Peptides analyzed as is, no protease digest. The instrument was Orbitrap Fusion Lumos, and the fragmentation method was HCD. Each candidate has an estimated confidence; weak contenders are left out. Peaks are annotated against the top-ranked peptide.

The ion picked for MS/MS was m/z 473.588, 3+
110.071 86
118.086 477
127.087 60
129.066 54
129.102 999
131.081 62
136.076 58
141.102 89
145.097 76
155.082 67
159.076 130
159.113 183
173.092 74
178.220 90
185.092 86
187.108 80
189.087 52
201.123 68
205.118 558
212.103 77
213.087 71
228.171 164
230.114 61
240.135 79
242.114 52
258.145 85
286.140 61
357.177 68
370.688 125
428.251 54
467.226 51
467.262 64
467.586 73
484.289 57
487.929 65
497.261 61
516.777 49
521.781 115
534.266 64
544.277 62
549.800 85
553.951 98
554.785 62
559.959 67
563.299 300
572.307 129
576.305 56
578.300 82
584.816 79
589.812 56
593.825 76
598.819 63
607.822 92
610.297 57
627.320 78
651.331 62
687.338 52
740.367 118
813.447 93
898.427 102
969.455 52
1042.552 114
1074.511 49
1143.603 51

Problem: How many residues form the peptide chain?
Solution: 14 residues long.

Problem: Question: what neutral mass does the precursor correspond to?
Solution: 1417.742 Da, where the mass equals 3 times (m/z − 1.00728).

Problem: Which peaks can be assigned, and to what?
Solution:
mz,ion
118.086,y1 +V
205.118,y2 +S
228.171,b2 +VK
428.251,b4 +EA
813.447,b7 +KEQ
1042.552,b10 +TGA
521.781,b10++
1143.603,b11 +T
572.307,b11++
607.822,b12++ +A
187.108,y2-H2O
258.145,y3-H2O
563.299,b11-H2O++
598.819,b12-H2O++
467.586,precursor-H2O+++
212.103,int(TGA-H2O)
230.114,int(TGA)

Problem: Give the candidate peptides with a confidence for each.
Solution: VKEAKEQTGATASV 98%

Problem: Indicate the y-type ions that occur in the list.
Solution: y1 and y2.

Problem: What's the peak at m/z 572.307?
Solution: m/z 572.307, ion b11++, the first 11 residues (VKEAKEQTGAT), charge 2+.

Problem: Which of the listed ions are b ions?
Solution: b2, b4, b7, b10, b11 and b12.